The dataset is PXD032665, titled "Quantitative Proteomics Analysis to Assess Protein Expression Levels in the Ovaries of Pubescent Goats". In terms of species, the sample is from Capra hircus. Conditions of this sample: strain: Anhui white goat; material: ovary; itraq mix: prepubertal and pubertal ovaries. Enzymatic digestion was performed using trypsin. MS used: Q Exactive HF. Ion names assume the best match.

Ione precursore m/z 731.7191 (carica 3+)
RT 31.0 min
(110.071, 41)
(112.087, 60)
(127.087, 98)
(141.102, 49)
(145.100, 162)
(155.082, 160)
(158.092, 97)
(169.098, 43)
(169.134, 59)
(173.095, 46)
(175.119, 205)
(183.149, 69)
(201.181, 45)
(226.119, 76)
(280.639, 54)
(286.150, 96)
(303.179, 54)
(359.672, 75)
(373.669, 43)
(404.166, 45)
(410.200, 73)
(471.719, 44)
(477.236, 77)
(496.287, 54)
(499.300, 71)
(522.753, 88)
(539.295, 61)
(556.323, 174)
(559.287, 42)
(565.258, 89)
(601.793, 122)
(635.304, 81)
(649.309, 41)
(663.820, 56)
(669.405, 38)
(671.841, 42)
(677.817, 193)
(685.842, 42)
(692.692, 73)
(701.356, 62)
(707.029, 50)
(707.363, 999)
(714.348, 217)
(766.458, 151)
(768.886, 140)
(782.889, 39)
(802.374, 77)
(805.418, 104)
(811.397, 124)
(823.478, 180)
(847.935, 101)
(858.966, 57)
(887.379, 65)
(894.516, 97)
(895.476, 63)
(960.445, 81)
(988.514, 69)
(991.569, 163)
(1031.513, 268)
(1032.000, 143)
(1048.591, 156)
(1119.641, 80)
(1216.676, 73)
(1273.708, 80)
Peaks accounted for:
175.119: y1
823.478: y9
556.323: y6
991.569: y11
1048.591: y12
766.458: y8
847.935: b16++
894.516: y10
158.092: y1-NH3
286.150: y3-NH3
1119.641: y13
1273.708: y15
226.119: int. GPA
1216.676: y14
499.300: y5
539.295: y6-NH3
112.087: imm R-NH3
858.966: y19++
496.287: y11++
303.179: y3
685.842: b12++
669.405: y7
Plausible peptides:
* (+304.21)-GDRGETGPAGPAGPIGPVGAR	90%
PTMs: an iTRAQ 8-plex tag on the N-terminus
Elemental formula: C86[13C]7H153N30[15N]O30
Theoretical neutral mass: 2192.1605 Da
Error: -11.4 ppm
Explained intensity: 32%
Bonds covered: 14 of 20
Source protein: Collagen type I alpha 1 chain (COL1A1, A0A452FHU9)
Organism: Capra hircus
Peptide ends: one end was not made by the enzyme
Order not fixed by the main ion series: G1-D2, R3-T6, P17-V18, G19-A20